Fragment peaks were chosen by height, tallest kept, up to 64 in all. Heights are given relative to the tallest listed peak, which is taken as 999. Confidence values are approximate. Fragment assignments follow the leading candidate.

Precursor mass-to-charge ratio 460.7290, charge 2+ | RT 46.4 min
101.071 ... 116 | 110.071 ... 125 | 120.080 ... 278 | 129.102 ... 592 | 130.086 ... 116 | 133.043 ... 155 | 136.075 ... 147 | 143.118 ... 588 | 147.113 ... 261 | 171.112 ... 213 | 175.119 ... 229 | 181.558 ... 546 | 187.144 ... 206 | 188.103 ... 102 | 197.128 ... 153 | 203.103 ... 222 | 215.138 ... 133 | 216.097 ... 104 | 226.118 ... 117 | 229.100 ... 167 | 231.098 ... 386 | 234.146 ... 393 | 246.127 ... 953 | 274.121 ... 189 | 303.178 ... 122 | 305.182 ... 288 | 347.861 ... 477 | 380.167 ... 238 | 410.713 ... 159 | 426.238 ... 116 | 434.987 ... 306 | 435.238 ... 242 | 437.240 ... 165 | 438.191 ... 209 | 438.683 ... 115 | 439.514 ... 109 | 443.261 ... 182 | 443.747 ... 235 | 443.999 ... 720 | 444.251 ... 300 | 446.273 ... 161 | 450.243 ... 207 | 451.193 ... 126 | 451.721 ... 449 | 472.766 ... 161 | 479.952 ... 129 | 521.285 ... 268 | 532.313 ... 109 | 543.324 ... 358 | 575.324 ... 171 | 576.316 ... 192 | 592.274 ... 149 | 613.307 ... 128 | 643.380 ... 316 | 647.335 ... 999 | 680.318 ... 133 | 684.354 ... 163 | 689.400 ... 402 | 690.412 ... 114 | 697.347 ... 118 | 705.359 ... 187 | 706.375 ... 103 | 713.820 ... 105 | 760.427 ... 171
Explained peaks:
147.113  y(1) +K
234.146  y(2) +S
305.182  y(3) +A
532.313  y(5) +NL
647.335  y(6) +D
760.427  y(7) +L
274.121  b(2) +C[+57.0215]L
129.102  y(1)-H2O
130.086  y(1)-NH3
133.043  a(1)
246.127  a(2)
451.721  precursor-H2O(2+)
Best candidate: C[+57.0215]LDNLASK
Estimated confidence: secure
Mods: carbamidomethylation on C1
Bond coverage: 6 of 7
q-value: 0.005
Protein: Ras GTPase-activating-like protein IQGAP1 (Iqgap1, Q9JKF1)

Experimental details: Sample from Mus musculus. Immortalized mouse bone-marrow-derived macrophages were stimulated with hexa-acylated Kdo2-lipid A or tetra-acylated lipid IVa extracellularly, by transfection, or by Pam3CSK4 priming followed by transfection (non-canonical inflammasome stimulation), and profiled by label-free proteomics. These runs are a pilot comparing acyloxyacyl hydrolase (AOAH) knockout and wild-type macrophages under double stimulation with Kdo2-lipid A. The sample: strain: immortalized bone-marrow-derived macrophages (iBMDM); material: cells; genotype: wild type; treatment: Pam3CSK4 priming then transfected Kdo2-lipid A (double stimulation); time: 6 h priming then 24 h transfection. Proteins were cut into peptides with trypsin. For these measurements the instrument was LTQ Orbitrap Elite and fragmentation was done by HCD.